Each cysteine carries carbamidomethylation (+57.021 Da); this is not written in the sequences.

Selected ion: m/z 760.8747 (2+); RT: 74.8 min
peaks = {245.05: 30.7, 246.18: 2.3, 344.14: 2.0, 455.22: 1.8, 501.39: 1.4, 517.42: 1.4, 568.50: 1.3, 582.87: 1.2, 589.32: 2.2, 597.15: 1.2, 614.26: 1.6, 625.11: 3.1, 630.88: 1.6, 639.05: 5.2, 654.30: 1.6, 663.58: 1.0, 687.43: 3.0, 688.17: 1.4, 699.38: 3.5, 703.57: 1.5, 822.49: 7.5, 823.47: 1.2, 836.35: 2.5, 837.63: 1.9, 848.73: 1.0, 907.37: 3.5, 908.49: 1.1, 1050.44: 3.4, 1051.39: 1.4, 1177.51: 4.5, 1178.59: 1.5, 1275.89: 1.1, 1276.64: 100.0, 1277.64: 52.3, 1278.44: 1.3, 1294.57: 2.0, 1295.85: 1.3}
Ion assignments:
245.05: y2
344.14: y3
589.32: b10²⁺
614.26: b5
687.43: b12²⁺
699.38: y6
822.49: b7
823.47: b7+i
836.35: y7
907.37: y8
908.49: y8+i
1177.51: b10
1178.59: b10+i
1276.64: b11
1277.64: b11+i
1294.57: y11
Call: LINCIAHPEEVPE, 99%
PTMs: only the fixed ones
Precursor error: +0.5 ppm
Share of listed intensity explained: 85%
Backbone bonds with an ion: 7 of 12
Protein match: Elongation factor 3 (tef3, O94489)
Protein positions: 218-230
Order not shown by the fragments: N3-I5, P8-E10

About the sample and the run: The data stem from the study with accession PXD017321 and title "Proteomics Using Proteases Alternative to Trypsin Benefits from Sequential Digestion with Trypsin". The sample derives from Schizosaccharomyces pombe OY26. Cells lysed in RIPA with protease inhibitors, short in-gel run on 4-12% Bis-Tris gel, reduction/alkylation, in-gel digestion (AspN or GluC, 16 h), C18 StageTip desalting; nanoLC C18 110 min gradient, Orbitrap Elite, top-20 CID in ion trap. Sample conditions: strain: oy26; material: whole cell lysate; extract: in-gel digest with GluC. Digestion of the proteins employed Glu-C. For these measurements the instrument was LTQ Orbitrap Elite and fragmentation was done by CID. Fragments were measured at unit resolution, so match them within 0.5 m/z.